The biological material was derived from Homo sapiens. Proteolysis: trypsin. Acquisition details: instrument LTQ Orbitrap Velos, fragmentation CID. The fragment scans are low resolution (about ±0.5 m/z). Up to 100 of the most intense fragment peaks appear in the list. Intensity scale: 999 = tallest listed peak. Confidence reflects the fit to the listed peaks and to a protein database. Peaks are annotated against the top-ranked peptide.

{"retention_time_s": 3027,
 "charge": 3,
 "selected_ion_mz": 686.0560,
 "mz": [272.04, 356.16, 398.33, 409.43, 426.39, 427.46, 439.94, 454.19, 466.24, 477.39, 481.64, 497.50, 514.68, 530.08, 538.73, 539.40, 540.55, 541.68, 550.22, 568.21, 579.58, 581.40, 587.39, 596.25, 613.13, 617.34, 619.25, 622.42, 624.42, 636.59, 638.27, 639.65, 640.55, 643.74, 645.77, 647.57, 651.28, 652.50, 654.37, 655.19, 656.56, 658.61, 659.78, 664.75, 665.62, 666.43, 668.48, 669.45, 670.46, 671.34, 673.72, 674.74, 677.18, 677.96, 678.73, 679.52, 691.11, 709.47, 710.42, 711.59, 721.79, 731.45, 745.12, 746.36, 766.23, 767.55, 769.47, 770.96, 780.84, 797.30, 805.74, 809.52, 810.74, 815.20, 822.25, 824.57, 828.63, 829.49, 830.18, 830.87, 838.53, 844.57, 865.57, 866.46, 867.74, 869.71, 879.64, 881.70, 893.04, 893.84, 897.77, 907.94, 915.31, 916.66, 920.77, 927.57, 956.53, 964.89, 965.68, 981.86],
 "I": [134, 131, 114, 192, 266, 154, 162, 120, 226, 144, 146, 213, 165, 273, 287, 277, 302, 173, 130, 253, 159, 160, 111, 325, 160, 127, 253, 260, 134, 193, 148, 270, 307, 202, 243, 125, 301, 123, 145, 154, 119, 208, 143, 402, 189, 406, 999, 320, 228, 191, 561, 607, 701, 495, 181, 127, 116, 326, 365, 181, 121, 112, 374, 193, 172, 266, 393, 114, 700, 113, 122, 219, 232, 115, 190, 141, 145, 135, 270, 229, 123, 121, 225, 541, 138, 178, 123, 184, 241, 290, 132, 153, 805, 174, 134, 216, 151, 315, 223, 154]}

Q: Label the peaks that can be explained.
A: y2 (272.04), y3 (409.43), y4 (466.24), y7 (809.52), y12 2+ (596.25), y14 2+ (673.72), y15 2+ (709.47), y16 2+ (745.12), y17 2+ (780.84), y18 2+ (830.18), y19 2+ (865.57), y20 2+ (915.31), y21 2+ (964.89), b4 (398.33), b8 (710.42), b9 (767.55), b10 (866.46), b15 2+ (624.42), b16 2+ (674.74), b19 2+ (824.57), b20 2+ (893.04), b8 isotope (711.59)

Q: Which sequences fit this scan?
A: KVVAVAAAGVGGPGLTELGHPR (0.99)